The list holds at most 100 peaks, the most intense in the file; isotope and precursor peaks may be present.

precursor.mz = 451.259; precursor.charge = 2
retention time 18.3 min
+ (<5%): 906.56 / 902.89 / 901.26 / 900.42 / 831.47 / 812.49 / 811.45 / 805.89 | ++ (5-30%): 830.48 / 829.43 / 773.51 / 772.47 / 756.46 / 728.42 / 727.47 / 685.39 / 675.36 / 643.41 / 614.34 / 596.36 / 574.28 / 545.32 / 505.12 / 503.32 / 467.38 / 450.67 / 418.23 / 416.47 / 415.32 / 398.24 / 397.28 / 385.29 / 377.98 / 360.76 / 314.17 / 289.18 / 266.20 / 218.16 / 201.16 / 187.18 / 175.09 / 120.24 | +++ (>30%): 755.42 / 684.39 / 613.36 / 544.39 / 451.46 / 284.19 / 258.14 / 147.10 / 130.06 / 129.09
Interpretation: EEVVRAAK
Est. probability: 0.95
Formula: C38H68N12O13
Calculated monoisotopic mass: 900.5029 Da
Source protein: Integrin alpha-10 (ITGA10, O75578)
Neutral mass: 900.503 Da
Stretches of unproven order: V4-R5
Fragment annotation:
y1-H2O 129.09
y1 147.10
y2-NH3 201.16
y2 218.16
y3 289.18
y5 544.39
y5 13C 545.32
b5-NH3 596.36
b5 613.36
b5 13C 614.34
y6 643.41
b6 684.39
b6 13C 685.39
b7 755.42
b7 13C 756.46
y7 772.47

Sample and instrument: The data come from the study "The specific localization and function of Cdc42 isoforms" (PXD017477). Taxon: Homo sapiens. Proteins were proteolysed with trypsin. The mass spectrometer used was Orbitrap Fusion, with HCD as the fragmentation method. The fragment scans are low resolution (about ±0.5 m/z).